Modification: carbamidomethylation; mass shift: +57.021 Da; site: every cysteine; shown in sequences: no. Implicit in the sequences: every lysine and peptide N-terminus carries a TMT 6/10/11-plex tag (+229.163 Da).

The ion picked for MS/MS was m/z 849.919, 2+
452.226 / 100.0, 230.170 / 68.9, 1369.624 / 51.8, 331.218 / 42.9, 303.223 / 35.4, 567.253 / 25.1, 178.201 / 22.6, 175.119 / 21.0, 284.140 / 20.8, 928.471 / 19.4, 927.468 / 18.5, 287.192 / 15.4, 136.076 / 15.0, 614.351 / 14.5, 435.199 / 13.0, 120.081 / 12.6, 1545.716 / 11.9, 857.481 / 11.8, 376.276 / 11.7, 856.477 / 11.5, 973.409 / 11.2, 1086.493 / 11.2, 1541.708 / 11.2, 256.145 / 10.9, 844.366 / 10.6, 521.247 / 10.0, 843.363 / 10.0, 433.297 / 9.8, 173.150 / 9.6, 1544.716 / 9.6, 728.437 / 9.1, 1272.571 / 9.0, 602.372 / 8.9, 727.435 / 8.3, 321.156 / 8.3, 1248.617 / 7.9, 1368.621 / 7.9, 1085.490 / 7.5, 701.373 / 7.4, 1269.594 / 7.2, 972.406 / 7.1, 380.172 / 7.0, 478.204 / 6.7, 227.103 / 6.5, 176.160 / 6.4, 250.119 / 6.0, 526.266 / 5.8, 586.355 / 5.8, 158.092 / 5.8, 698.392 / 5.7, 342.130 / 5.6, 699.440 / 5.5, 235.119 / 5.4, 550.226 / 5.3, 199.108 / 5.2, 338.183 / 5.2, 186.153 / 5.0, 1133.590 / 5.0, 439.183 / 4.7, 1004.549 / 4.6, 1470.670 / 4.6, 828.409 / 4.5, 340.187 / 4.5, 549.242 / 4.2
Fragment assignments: 452.226: y3+, 230.170: intact tag, 331.218: b1+, 303.223: a1+, 567.253: y4+, 175.119: y1+, 284.140: internal PW, 136.076: Imm-Y, 614.351: b3+, 435.199: y3-NH3+, 120.081: Imm-F, 857.481: b5+ iso1, 856.477: b5+, 256.145: internal PW-CO, 844.366: y6+ iso1, 843.363: y6+, 727.435: b4+, 321.156: y2-NH3+, 1368.621: y10+, 1085.490: y8+, 972.406: y7+, 526.266: internal PWIE, 586.355: a3+, 158.092: y1-NH3+, 699.440: a4+, 550.226: y4-NH3+, 338.183: y2+, 549.242: y4-H2O+
Interpretation: TPWIEFEN[Deamidated]NYR [0.99]
Modified residues: deamidation on N8; Calculated monoisotopic mass: 1697.8252 Da; Explained intensity: 58%; Bonds covered: 8 of 10; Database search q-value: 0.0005; From protein: Sulfotransferase 2A8 (Sult2a8, Q8BGL3); Order not fixed by the main ion series: P2-W3, F6-E7

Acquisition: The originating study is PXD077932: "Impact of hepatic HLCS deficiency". The sample is from Mus musculus. Sample conditions: run type: fraction series; material: liver; genotype: Hlcs floxed; time: 24 h fasted; tmt mix: eGFP-injected control and iCre-injected Hlcs liver knockout; fraction: 1. Protease: trypsin. Instrument and fragmentation method: Orbitrap Fusion Lumos, HCD.